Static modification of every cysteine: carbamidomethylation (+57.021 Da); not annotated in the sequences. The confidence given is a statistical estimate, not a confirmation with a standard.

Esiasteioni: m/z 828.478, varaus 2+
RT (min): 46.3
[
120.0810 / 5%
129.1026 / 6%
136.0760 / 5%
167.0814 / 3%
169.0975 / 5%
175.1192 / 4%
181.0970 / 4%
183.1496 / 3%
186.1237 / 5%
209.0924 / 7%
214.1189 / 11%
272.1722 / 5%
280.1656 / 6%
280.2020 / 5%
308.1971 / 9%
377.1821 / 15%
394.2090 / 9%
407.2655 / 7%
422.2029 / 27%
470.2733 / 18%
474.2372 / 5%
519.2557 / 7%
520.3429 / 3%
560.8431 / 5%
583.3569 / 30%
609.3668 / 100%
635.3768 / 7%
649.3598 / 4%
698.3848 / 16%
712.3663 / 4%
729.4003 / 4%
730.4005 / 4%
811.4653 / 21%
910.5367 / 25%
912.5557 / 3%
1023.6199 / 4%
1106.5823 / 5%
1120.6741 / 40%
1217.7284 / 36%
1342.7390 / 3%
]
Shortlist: {"QPVNPPIVIDLPTPR": 0.99}
Calculated mass: 1654.9406 Da
Protein: Metallophosphoesterase domain-containing protein 1 (MPPED1, O15442)
Protein positions: 310-324
Measured neutral mass: 1654.941 Da
Stretches of unproven order: Q1-N4, P12-T13
Ion assignments: 175.12 is y1; 272.17 is y2; 470.27 is y4; 583.36 is y5; 698.38 is y6; 811.47 is y7; 910.54 is y8; 1023.62 is y9; 1120.67 is y10; 560.84 is y10^2+; 1217.73 is y11; 609.37 is y11^2+; 209.09 is b2-NH3; 422.20 is b4-NH3; 519.26 is b5-NH3; 729.40 is b7-NH3; 186.12 is VN-CO internal; 214.12 is VN internal; 308.20 is PPI internal; 407.27 is PPIV internal; 635.38 is PPIVID internal

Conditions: The sample was obtained from Homo sapiens. Precursors were fragmented using HCD.